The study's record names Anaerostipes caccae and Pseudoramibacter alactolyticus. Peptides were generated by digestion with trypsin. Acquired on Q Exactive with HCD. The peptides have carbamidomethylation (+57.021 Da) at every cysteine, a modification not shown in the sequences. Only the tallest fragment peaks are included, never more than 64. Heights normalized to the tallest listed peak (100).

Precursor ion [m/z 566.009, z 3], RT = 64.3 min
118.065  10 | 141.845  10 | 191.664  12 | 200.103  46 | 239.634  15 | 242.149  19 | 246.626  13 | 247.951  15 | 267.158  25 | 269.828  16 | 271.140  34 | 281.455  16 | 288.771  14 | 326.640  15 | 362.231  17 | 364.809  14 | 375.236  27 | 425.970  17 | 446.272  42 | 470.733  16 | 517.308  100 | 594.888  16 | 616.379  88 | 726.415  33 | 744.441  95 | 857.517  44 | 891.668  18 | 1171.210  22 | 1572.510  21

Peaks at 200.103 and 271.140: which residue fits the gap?
Delta = 71.037; match: alanine (A) (residue mass 71.037).

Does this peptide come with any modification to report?
None to report.

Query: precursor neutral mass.
The calculation (m/z − 1.00728) × 3 returns 1695.005 Da.

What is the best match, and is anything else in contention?
AQALGLATLIQVAAVTR, 99%

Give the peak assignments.
y5+ 517.308, y7+ 744.441, y6+ 616.379, b2+ 200.103, y8+ 857.517, y4+ 446.272, b3+ 271.140, b8+ 726.415, y3+ 375.236, int(IQ) 242.149

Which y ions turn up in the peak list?
y3, y4, y5, y6, y7 and y8.

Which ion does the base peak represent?
The ion at m/z 517.308 is y5+, corresponding to the last 5 residues (AAVTR), charge 1+.

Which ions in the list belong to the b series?
b2, b3 and b8.

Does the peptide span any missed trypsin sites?
It has none.